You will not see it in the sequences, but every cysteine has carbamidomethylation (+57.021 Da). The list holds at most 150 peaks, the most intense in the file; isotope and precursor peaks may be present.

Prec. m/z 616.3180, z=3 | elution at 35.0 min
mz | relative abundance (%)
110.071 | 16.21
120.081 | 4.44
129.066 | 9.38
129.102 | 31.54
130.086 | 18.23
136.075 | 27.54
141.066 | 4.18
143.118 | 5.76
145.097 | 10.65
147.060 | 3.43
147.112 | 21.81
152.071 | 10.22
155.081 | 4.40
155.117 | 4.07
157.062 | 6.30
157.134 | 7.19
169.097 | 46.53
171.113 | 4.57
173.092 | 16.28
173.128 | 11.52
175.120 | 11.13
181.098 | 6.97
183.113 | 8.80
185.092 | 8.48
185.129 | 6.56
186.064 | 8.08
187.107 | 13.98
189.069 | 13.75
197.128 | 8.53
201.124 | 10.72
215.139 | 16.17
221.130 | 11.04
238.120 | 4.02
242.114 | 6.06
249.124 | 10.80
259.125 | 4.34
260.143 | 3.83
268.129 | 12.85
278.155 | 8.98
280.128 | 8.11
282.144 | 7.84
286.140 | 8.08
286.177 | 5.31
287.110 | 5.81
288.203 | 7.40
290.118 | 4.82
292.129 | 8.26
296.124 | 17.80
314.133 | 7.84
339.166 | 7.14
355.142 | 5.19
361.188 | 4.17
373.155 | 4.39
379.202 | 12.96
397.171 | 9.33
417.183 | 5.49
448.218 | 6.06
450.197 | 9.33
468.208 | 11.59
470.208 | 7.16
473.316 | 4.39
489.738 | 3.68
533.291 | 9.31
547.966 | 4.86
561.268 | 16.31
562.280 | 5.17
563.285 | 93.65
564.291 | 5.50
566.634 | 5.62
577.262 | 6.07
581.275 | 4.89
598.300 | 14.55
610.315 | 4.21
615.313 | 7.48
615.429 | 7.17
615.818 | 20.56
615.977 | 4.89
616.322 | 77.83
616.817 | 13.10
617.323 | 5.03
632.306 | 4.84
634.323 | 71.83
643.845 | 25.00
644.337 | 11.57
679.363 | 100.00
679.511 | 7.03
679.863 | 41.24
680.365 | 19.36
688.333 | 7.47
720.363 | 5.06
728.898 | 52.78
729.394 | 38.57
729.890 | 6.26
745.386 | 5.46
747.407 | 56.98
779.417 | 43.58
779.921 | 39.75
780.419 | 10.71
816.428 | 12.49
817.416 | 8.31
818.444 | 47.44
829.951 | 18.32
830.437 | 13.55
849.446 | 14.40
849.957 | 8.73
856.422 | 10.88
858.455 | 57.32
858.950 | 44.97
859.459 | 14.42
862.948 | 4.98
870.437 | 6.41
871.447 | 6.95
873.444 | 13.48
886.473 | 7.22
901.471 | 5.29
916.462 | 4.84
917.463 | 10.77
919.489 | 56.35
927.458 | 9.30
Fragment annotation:
- 175.12: y1
- 181.10: y3^2+
- 189.07: b2
- 290.12: b3
- 361.19: y3
- 373.16: b4-H2O
- 561.27: b6
- 610.32: p-H2O^3+
- 616.32: p^3+
- 643.85: y11^2+
- 679.36: y12^2+
- 679.86: y12^2+ iso1
- 680.37: y12^2+ iso2
- 728.90: y13^2+
- 729.39: y13^2+ iso1
- 729.89: y13^2+ iso2
- 779.42: y14^2+
- 779.92: y14^2+ iso1
- 780.42: y14^2+ iso2
- 829.95: y15^2+
- 849.45: y16-H2O^2+
- 858.46: y16^2+
- 858.95: y16^2+ iso1
- 859.46: y16^2+ iso2
- 870.44: y7-NH3
- 871.45: y7-NH3 iso1
ID: MGTTVATNALLERQGER
Match confidence: near certain
Modifications: none; Precursor mass error: -2.4 ppm; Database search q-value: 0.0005; Protein's organism: Mus musculus; Measured neutral mass: 1845.932 Da

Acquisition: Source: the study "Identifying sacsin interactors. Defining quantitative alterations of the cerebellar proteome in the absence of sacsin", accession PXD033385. Species in the dataset: Homo sapiens and Mus musculus. Sample conditions: strain: C57BL/6; material: cerebellum; genotype: Sacs knockout; extract: whole tissue lysate (8 M urea); method: Orbitrap Exploris 480. Enzyme: trypsin. Fragmented by HCD.